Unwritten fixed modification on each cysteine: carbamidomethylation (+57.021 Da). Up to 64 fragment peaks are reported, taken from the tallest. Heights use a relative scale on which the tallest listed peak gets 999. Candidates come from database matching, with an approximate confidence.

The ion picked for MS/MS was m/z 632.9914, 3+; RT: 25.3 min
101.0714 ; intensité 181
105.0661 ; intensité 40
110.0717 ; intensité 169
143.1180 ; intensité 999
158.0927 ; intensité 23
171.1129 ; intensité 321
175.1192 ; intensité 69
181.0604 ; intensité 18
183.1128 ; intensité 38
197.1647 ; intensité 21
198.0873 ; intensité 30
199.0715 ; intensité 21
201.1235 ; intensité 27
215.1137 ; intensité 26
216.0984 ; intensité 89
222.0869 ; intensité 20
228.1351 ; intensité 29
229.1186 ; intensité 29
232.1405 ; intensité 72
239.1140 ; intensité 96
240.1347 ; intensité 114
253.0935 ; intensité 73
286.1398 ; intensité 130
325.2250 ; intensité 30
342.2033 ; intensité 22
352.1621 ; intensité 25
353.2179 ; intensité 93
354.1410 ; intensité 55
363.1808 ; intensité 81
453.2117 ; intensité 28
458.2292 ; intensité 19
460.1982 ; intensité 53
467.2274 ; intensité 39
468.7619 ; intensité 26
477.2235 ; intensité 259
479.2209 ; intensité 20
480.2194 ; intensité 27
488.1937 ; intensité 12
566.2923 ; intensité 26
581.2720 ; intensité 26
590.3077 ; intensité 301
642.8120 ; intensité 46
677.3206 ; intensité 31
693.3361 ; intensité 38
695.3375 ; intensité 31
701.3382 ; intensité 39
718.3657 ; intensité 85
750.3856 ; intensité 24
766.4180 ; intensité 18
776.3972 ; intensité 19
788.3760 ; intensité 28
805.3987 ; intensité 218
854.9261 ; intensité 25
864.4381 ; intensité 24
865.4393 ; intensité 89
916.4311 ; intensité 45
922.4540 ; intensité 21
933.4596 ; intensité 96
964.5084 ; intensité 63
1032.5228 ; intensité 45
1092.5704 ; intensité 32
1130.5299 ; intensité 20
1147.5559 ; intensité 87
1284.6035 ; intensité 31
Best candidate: GLSILT[+27.9949]HDVQSQLNMGR
Conf.: weak
Alternative assignments: GLS[+27.9949]ILTHDVQSQLNMGR (very weak); [+27.9949]-GLSILTHDVQSQLNMGR (very weak)
Interpreted peaks (top candidate): 175.1192 -> y1 | 232.1405 -> y2 | 363.1808 -> y3 | 477.2235 -> y4 | 239.1140 -> y4(2+) | 590.3077 -> y5 | 718.3657 -> y6 | 805.3987 -> y7 | 933.4596 -> y8 | 467.2274 -> y8(2+) | 1032.5228 -> y9 | 1147.5559 -> y10 | 1284.6035 -> y11 | 642.8120 -> y11(2+) | 171.1129 -> b2 | 865.4393 -> b8 | 964.5084 -> b9 | 1092.5704 -> b10 | 158.0927 -> y1-NH3 | 215.1137 -> y2-NH3 | 460.1982 -> y4-NH3 | 701.3382 -> y6-NH3 | 788.3760 -> y7-NH3 | 916.4311 -> y8-NH3 | 458.2292 -> y8-H2O(2+) | 1130.5299 -> y10-NH3 | 854.9261 -> y15-H2O(2+) | 240.1347 -> b3-H2O | 353.2179 -> b4-H2O | 143.1180 -> a2 | 183.1128 -> internal-LS-H2O | 198.0873 -> internal-QS-H2O | 201.1235 -> internal-LS | 216.0984 -> internal-QS | 228.1351 -> internal-VQ | 253.0935 -> internal-HD | 352.1621 -> internal-HDV | 480.2194 -> internal-HDVQ | 101.0714 -> immonium Q | 110.0717 -> immonium H

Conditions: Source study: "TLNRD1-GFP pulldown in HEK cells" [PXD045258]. Sample organism: Homo sapiens. The sample: strain: HEK293T; material: cell lysate; genotype: transient expression of GFP-TLNRD1; treatment: GFP-TLNRD1 bait; medium: DMEM with 10% fetal bovine serum; extract: GFP-Trap pulldown. The digestion used trypsin. Mass spectrometer: Orbitrap Fusion Lumos. Fragmentation method: HCD.